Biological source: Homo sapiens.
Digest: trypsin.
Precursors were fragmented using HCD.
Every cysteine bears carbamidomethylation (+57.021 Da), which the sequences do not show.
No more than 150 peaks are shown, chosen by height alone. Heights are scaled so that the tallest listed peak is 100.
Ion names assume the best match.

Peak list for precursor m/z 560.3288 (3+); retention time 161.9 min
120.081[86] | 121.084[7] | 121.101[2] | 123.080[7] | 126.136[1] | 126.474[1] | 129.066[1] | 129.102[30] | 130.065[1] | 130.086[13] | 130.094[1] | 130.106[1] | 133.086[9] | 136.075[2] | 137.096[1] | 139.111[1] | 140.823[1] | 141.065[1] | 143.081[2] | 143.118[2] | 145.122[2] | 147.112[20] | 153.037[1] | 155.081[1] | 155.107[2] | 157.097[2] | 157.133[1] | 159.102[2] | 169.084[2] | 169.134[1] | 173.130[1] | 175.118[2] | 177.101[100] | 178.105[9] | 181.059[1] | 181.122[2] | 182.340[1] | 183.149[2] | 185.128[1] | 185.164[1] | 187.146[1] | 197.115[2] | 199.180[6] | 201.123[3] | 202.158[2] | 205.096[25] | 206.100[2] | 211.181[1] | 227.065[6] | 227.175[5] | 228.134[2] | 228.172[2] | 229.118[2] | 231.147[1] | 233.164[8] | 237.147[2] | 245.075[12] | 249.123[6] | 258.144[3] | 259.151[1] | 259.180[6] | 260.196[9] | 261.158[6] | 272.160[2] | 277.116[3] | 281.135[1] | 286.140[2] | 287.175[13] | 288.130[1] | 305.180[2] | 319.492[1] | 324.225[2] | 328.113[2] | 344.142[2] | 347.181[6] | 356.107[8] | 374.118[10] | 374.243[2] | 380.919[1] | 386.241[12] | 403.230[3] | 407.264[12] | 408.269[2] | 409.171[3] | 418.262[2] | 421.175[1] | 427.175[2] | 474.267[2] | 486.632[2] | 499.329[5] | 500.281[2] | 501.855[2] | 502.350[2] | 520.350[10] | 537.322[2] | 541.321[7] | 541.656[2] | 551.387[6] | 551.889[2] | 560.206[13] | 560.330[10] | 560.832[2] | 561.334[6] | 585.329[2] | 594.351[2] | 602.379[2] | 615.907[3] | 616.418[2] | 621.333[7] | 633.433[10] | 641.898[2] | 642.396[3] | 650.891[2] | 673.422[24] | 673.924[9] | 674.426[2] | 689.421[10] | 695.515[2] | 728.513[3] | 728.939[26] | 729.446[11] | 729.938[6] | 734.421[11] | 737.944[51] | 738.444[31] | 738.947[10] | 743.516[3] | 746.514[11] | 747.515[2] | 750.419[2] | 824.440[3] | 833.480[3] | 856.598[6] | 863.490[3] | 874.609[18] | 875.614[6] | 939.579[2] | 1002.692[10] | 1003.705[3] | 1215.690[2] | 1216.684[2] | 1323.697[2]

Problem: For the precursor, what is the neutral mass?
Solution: 1677.965 Da, which is the difference m/z − 1.00728 multiplied by 3.

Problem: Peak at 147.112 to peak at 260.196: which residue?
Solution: The distance between the peaks is 113.084, which fits the residue mass of leucine or isoleucine (L/I), 113.084.

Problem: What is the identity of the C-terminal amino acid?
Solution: Lysine (K)

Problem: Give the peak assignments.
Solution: y1 147.112 | y2 260.196 | y3 407.264 | y4 520.350 | y5 633.433 | y6 746.514 | y7 874.609 | y8++ 501.855 | y9++ 551.387 | y10++ 615.907 | y11++ 673.422 | y12++ 737.944 | y13+++ 541.321 | b2 205.096 | y1-H2O 129.102 | y1-NH3 130.086 | y12-H2O++ 728.939 | a2 177.101 | p+++ 560.330 | internal LL-CO 199.180 | internal EV-CO 201.123 | internal ED-H2O 227.065 | internal LL 227.175 | internal VK 228.172 | internal EV 229.118 | internal LF-CO 233.164 | internal ED 245.075 | internal FE-CO 249.123 | internal LF 261.158 | internal FE 277.116 | internal DEV 344.142 | internal EDE-H2O 356.107 | internal EDE 374.118 | internal LLF 374.243 | immonium F 120.081 | immonium F isotope 121.084 | a2 isotope 178.105 | b2 isotope 206.100 | y3 isotope 408.269 | y13+++ isotope 541.656 | y9++ isotope 551.889 | y11++ isotope 673.924 | y11++ 2nd isotope 674.426 | y12-H2O++ isotope 729.446 | y12++ isotope 738.444 | y12++ 2nd isotope 738.947 | y6 isotope 747.515 | y7 isotope 875.614

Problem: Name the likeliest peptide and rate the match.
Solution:
* GFEDEVKKLLLFLK (confident)